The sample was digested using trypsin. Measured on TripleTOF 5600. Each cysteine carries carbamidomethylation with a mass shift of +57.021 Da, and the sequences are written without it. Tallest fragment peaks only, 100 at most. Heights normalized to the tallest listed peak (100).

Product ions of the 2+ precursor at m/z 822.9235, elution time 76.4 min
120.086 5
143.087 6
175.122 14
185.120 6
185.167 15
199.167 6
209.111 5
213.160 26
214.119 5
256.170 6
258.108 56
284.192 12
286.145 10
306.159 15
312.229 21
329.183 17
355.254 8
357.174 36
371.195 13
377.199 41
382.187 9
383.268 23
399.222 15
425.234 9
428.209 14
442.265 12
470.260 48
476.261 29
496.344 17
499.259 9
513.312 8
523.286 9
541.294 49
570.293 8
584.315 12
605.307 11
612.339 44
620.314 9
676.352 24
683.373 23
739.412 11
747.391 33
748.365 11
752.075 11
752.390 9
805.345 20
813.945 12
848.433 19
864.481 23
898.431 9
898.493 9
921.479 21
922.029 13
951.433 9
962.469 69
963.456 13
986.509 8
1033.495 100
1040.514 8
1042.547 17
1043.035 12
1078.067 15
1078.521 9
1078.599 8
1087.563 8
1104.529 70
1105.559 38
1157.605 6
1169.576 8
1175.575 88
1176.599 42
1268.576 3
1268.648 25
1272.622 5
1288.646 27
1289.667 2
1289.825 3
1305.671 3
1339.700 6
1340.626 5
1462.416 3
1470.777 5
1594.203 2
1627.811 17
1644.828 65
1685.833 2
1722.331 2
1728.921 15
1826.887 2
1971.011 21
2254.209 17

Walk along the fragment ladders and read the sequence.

Neutral mass 1643.832 Da (precursor m/z 822.9235, 2+).

We read the y series from the C-terminus, starting from water plus a proton (19.018):
y1 175.122: +156.104 = R
y2 306.159: +131.037 = M
y3 377.199: +71.040 = A
y4 476.261: +99.062 = V
y5 605.307: +129.046 = E
y6 676.352: +71.045 = A
y7 747.391: +71.039 = A
y8 848.433: +101.042 = T
y9 962.469: +114.036 = N
y10 1033.495: +71.026 = A
y11 1104.529: +71.034 = A
y12 1175.575: +71.046 = A
y13 1288.646: +113.071 = L/I
Taking the last y ion from MH+ leaves 356.19 = a gap (residues unknown)

b ions read from the N-terminal end; the starting point is a proton (1.007):
b 258.108: +257.101 = a gap that may be A + W, or C(+57.02) + P, or E + Q (this step gives no order)
b 357.174: +99.066 = V
b 470.260: +113.086 = L/I
b 541.294: +71.034 = A
b 612.339: +71.045 = A
b 683.373: +71.034 = A
b 1169.576: +486.203 = a gap (residues unknown)
b 1268.648: +99.072 = V
b 1339.700: +71.052 = A
Subtract the last b ion from the whole peptide (MH+, less water): 287.13 = a gap that may be M + R, or T + W (this step gives no order)

That gives (257.101 Da)VLAAANTAAEVAMR; these steps do not settle the rest. Read L as L or I.

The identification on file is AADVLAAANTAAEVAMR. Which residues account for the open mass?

257.101 Da is AAD, whose residues add up to 257.101.
Peptide mass: 1643.830 Da (calculated).

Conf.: 0.99
Fragment matches: 175.122 = y1; 306.159 = y2; 377.199 = y3; 476.261 = y4; 605.307 = y5; 676.352 = y6; 747.391 = y7; 848.433 = y8; 962.469 = y9; 1033.495 = y10; 1104.529 = y11; 1175.575 = y12; 1288.646 = y13; 258.108 = b3; 357.174 = b4; 470.260 = b5; 541.294 = b6; 612.339 = b7; 683.373 = b8; 1169.576 = b13; 1268.648 = b14; 1339.700 = b15; 523.286 = b6-H2O; 329.183 = a4; 442.265 = a5; 1644.828 = precursor; 185.167 = internal VL-CO; 213.160 = internal VL; 214.119 = internal AAA; 371.195 = internal AAEV; 399.222 = internal ADVL